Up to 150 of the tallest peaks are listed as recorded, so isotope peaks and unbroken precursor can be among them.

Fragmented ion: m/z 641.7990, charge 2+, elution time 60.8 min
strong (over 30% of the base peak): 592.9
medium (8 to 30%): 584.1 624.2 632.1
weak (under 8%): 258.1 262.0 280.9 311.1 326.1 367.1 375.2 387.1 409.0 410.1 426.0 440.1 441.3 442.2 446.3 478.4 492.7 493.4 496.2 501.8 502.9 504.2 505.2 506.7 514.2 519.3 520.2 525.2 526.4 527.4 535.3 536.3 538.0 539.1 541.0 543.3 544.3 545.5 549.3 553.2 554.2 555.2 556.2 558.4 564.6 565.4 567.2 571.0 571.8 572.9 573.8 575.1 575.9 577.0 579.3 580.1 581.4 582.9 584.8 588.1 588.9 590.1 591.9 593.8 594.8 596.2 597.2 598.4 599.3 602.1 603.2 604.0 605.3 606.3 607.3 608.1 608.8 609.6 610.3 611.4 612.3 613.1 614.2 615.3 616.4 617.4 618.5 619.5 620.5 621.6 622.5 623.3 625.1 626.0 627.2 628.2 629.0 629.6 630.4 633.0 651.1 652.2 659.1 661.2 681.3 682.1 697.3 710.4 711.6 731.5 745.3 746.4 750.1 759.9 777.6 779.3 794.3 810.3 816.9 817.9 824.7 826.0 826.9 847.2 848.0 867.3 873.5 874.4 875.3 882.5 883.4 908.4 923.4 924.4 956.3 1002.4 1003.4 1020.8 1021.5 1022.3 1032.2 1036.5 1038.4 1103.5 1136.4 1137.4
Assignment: S[+79.9663]IQEIQELDK
Confidence in the match: almost certain
Other contenders: none
Modified residues: phosphorylation on S1
Monoisotopic mass: 1281.5854 Da
Precursor error: -1.5 ppm
Cleavages seen: 4 of 9
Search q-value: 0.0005
Source protein: Rho GDP-dissociation inhibitor 1 (Arhgdia, Q99PT1)
Protein positions: 34-43
Protein's organism: Mus musculus
Residues the ladder does not order: S1-I2, I5-Q6, E7-K10
Labelled peaks:
* 501.8 = y8^2
* 504.2 = y4
* 505.2 = y4+i
* 538.0 = b4
* 539.1 = b4+i
* 553.2 = b5-98
* 554.2 = b5-98+i
* 592.9 = prec-98^2
* 745.3 = y6
* 746.4 = y6+i
* 874.4 = y7
* 875.3 = y7+i
* 1002.4 = y8

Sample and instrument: The sample comes from Mus musculus. Recorded for this sample: material: hippocampus; time: 9 months of age; extract: TiO2-enriched phosphopeptides. Enzyme used for proteolysis: trypsin. Fragmentation was carried out by CID, with LTQ Orbitrap Elite as the instrument. The fragment scans are low resolution (about ±0.5 m/z).